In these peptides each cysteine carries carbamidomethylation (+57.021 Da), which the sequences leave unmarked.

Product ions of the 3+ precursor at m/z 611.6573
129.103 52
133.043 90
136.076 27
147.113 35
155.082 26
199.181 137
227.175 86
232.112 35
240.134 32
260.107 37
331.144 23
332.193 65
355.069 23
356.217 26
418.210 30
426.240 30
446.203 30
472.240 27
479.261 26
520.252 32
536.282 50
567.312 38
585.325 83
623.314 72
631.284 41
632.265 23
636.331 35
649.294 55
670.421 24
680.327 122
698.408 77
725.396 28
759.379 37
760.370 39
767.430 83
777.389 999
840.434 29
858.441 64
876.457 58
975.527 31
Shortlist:
1) LLEATGICVVPGSGFGQK	99%
Elemental formula: C81H133N21O25S | Monoisotopic mass: 1831.9502 Da | Precursor mass error: -0.1 ppm | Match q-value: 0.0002 | Neutral mass: 1831.950 Da
Fragment annotation:
* 147.113 = y1
* 332.193 = y3
* 479.261 = y4
* 240.134 = y4(2+)
* 536.282 = y5
* 623.314 = y6
* 777.389 = y8
* 876.457 = y9
* 975.527 = y10
* 227.175 = b2
* 356.217 = b3
* 585.325 = b6
* 698.408 = b7
* 858.441 = b8
* 129.103 = y1-H2O
* 759.379 = y8-H2O
* 760.370 = y8-NH3
* 567.312 = b6-H2O
* 840.434 = b8-H2O
* 199.181 = a2
* 155.082 = internal PG
* 232.112 = internal CV-CO
* 260.107 = internal CV
* 331.144 = internal GIC
* 446.203 = internal PGSGF
* 133.043 = imm(C(cam))

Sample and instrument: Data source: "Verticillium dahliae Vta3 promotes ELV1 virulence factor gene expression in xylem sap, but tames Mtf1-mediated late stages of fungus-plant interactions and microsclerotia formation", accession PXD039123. Taxonomy: Verticillium dahliae JR2. Conditions of this sample: strain: JR2; material: mycelium; medium: potato dextrose medium; time: 5 days growth; extract: GFP-Trap pull-down eluate. enzyme=trypsin. The instrument used was Q Exactive HF. Fragments with a clear isotope pattern were recalculated as singly charged ions.